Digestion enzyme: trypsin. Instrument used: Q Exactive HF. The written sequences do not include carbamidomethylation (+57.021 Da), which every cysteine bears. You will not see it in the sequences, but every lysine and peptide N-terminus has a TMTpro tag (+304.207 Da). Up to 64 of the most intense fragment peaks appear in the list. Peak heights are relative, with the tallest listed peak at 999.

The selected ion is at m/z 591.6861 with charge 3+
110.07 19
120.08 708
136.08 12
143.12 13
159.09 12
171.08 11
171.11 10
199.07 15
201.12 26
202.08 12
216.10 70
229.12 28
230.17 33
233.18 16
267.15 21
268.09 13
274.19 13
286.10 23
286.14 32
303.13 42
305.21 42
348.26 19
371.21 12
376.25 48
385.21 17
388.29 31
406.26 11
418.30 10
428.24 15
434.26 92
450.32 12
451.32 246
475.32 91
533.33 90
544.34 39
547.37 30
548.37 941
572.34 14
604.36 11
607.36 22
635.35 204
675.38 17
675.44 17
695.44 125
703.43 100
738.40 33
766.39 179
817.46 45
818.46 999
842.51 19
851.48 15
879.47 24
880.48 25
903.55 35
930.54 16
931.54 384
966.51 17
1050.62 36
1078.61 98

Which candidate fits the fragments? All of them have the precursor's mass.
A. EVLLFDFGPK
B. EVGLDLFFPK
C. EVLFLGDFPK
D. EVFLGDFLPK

EVGLDLFFPK (B). Counting the matched b and y ions gives 4 for A, 10 for B, 6 for C and 4 for D.

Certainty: 0.99
What each peak is: {"120.08": "immonium F", "143.12": "internal-GL-CO", "171.11": "internal-GL", "201.12": "internal-LD-CO", "229.12": "internal-LD", "286.14": "internal-GLD", "305.21": "cleaved tag", "385.21": "internal-VGLD", "406.26": "a1+", "434.26": "b1+", "451.32": "y1+", "533.33": "b2+", "548.37": "y2+", "572.34": "b3-H2O+", "675.44": "a4+", "695.44": "y3+", "703.43": "b4+", "818.46": "b5+", "842.51": "y4+", "903.55": "a6+", "931.54": "b6+", "1050.62": "a7+", "1078.61": "b7+"}